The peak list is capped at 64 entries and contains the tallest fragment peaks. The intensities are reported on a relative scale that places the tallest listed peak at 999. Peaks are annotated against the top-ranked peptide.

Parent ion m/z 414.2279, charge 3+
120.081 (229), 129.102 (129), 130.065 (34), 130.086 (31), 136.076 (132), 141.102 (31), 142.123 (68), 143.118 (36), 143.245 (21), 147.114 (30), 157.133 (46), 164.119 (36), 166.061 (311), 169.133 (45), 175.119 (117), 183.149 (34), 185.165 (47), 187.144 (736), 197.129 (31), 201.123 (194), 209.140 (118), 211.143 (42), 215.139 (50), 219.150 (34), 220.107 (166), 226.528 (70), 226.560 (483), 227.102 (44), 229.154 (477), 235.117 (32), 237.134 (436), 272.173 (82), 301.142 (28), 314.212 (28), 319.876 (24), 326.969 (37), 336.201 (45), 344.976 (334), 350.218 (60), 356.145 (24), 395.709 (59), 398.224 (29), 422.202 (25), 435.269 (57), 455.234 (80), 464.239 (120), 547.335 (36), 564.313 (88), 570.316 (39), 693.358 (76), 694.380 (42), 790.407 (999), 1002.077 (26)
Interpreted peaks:
175.119,y1 +R
435.269,y3 +FL
564.313,y4 +E
693.358,y5 +E
790.407,y6 +P
395.709,y6(2+)
464.239,y7(2+) +H
570.316,y9(2+) +IV
215.139,b2 +TI
314.212,b3 +V
455.234,y7-H2O(2+)
197.129,b2-H2O
187.144,a2
209.140,VH-CO internal
227.102,PE internal
235.117,HP internal
237.134,VH internal
350.218,IVH internal
356.145,PEE internal
120.081,immonium F
Assignment: TIVHPEEFLR
Match confidence: 99%
Calculated mass: 1239.6612 Da; Error: +0.6 ppm; Intensity explained: 52%; Protein match: HD domain-containing protein (CBS1_04845, A0ABX5QSN6); Organism: Fervidobacterium changbaicum; Peptide ends: one end was not made by the enzyme; Order not shown by the fragments: F8-L9

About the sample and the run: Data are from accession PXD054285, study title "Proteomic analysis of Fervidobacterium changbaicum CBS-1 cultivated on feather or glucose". The sample is from Fervidobacterium changbaicum. Sample details: strain: CBS-1; genome: CP026721. Peptides were generated by digestion with trypsin. MS instrument: Orbitrap Exploris 480.